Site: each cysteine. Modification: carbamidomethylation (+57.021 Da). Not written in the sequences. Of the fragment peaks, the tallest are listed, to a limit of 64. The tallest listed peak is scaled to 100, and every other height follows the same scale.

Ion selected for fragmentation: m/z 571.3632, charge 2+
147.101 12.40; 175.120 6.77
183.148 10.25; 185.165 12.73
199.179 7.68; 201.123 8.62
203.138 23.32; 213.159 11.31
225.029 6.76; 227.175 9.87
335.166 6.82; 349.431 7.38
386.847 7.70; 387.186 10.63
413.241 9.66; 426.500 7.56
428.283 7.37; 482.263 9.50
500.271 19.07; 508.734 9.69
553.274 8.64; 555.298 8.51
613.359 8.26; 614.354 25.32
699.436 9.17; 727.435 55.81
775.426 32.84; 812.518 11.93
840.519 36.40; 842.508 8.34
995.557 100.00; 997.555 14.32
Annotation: y2 = 203.14, b4 = 428.28, b6 = 614.35, b7 = 727.44, b8 = 840.52, a7 = 699.44, a8 = 812.52, internal SLAD = 387.19, internal LADL = 413.24
Peptide: KVSLADLIVLA [99%]
Modifications: none; Precursor mass error: +0.0 ppm; Explained intensity: 36%; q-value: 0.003; Protein: Catalase-peroxidase (katG, A0A175WC99); Precursor neutral mass: 1140.712 Da

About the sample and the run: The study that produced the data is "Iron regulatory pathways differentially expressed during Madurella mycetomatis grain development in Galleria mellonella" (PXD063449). The sample material stems from Madurella mycetomatis. Recorded for this sample: strain: MM55; material: mycelia; treatment: iron limitation; time: 7 days; medium: iron-deplete yeast nitrogen base with glucose and glutamine, pH 6.5; extract: SDS lysate, FASP tryptic digest. Protease used: trypsin. Fragmentation was carried out by HCD, with Q Exactive as the instrument.